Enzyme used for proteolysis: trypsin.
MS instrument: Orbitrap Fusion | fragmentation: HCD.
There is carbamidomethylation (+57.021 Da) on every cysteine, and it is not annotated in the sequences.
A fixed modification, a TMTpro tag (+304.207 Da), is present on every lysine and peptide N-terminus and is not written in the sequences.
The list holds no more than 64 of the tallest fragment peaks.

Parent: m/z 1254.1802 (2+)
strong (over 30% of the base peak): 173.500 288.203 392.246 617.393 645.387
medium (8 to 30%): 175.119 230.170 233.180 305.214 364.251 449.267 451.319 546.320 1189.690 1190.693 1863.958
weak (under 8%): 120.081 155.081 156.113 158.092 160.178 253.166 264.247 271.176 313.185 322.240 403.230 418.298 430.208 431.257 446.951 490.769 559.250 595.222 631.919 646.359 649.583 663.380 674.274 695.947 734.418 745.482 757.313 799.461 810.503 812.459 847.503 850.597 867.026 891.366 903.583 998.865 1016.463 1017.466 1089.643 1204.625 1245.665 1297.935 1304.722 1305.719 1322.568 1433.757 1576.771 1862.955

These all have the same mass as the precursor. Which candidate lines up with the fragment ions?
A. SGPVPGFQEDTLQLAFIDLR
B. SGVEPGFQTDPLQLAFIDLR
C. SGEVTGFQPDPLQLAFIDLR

A
Match counts for b and y ions: 15 for A, 8 for B and 8 for C.

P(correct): 99%
Labelled peaks:
mz,ion
288.20,y2
617.39,a4
645.39,b4
392.25,b1
449.27,b2
175.12,y1
1190.69,y10 iso1
1189.69,y10
305.21,whole tag
546.32,b3
364.25,a1
663.38,y5
734.42,y6
1862.96,y16
430.21,internal PGFQ
120.08,imm(F)
674.27,internal PGFQED
847.50,y7
155.08,internal GP
1245.67,prec-NH3(2+)
799.46,b6
559.25,internal PGFQE
271.18,y2-NH3
1433.76,y12
403.23,y3
646.36,y5-NH3
158.09,y1-NH3
431.26,b2-H2O
1305.72,y11 iso1
1304.72,y11
313.19,internal QLA